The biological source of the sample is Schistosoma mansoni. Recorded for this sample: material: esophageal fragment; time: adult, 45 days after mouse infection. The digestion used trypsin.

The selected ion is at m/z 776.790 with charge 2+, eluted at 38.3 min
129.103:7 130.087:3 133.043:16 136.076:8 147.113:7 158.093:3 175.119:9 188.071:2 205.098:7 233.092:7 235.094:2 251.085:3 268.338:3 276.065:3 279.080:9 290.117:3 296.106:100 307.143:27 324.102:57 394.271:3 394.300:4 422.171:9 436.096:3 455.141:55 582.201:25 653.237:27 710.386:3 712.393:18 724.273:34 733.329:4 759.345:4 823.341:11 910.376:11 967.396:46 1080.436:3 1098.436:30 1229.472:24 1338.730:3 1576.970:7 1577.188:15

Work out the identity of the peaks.
mz,ion
296.106,a2
324.102,b2
455.141,b3
967.396,y9
724.273,y6
1098.436,y10
653.237,y5
307.143,y2
582.201,y4
1229.472,y11
133.043,a1
910.376,y8
823.341,y7
422.171,y3
136.076,imm Y
147.113,y1
129.103,y1-H2O
290.117,y2-NH3
130.087,y1-NH3
436.096,internal C[Carbamidomethyl]DC[Carbamidomethyl]
276.065,internal C[Carbamidomethyl]D

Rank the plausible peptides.
- C[Carbamidomethyl]YMMGSVAAC[Carbamidomethyl]DC[Carbamidomethyl]K [99%]

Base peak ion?
The ion a2 gives the peak at m/z 296.106; it corresponds to the first 2 residues (CY), charge 1+, minus CO.